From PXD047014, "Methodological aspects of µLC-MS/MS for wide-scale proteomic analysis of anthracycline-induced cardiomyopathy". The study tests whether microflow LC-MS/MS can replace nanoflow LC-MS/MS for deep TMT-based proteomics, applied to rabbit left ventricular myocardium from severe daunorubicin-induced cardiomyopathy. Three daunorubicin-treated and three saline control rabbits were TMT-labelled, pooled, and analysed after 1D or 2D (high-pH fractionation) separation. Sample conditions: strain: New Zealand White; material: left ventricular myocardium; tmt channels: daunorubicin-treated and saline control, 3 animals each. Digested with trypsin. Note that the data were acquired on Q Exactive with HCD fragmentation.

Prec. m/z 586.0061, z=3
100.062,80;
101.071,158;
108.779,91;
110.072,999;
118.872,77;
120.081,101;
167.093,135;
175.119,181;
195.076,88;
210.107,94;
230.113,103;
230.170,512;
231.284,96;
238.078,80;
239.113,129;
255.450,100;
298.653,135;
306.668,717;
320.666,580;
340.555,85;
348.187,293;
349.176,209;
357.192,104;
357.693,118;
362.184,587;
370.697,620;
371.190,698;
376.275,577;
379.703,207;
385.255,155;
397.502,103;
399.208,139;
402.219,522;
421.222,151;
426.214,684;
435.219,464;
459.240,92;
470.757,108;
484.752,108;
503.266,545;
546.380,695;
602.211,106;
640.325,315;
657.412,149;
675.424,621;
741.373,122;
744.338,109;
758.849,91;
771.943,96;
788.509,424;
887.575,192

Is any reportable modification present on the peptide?
Yes, the peptide is modified: a TMT 6/10/11-plex tag on the N-terminus and a TMT 6/10/11-plex tag on K12.

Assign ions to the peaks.
* 101.071 = imm(Q)
* 110.072 = imm(H)
* 230.113 = int. TQ
* 230.170 = intact tag
* 239.113 = int. TH
* 320.666 = b4^2+
* 362.184 = b5-H2O^2+
* 371.190 = b5^2+
* 376.275 = y1
* 402.219 = b2
* 426.214 = b6-H2O^2+
* 435.219 = b6^2+
* 484.752 = b7^2+
* 503.266 = b3
* 546.380 = y3
* 640.325 = b4
* 657.412 = y4-H2O
* 675.424 = y4
* 741.373 = b5
* 788.509 = y5
* 887.575 = y6

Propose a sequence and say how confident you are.
- (tmt)-GDTHTQVLEGLK(tmt): 99%

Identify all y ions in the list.
y1, y3, y4, y5 and y6.

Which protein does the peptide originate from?
Alpha-1-antiproteinase F (P23035), residues 89 to 100; number of other genes with the same peptide: 5.